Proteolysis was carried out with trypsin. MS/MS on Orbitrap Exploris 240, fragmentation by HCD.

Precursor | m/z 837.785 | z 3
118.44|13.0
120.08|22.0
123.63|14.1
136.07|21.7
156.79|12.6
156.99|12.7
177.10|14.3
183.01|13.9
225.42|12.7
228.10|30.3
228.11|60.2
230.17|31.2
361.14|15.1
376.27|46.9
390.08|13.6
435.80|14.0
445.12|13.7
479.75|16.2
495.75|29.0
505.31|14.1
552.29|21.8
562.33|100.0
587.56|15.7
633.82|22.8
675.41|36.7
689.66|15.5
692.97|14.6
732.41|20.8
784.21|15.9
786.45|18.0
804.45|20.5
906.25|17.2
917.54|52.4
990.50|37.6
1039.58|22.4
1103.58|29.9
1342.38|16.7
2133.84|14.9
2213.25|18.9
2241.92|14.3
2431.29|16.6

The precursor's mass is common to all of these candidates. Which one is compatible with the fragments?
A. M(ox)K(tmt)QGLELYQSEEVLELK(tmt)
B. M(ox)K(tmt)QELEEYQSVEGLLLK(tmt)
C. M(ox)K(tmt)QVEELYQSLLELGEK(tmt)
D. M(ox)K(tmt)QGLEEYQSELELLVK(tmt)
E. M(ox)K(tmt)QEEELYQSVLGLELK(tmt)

Answer: C (M(ox)K(tmt)QVEELYQSLLELGEK(tmt)). In terms of matched b and y ions, the counts are 1 for A, 1 for B, 12 for C, 1 for D and 1 for E.

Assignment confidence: firm
Ion assignments: 136.07 [immonium Y]; 230.17 [tag ion]; 376.27 [y1]; 495.75 [b6^2+]; 505.31 [y2]; 552.29 [b7^2+]; 562.33 [y3]; 633.82 [b8^2+]; 675.41 [y4]; 732.41 [b4]; 786.45 [y5-18]; 804.45 [y5]; 917.54 [y6]; 990.50 [b6]; 1039.58 [b7-64]; 1103.58 [b7]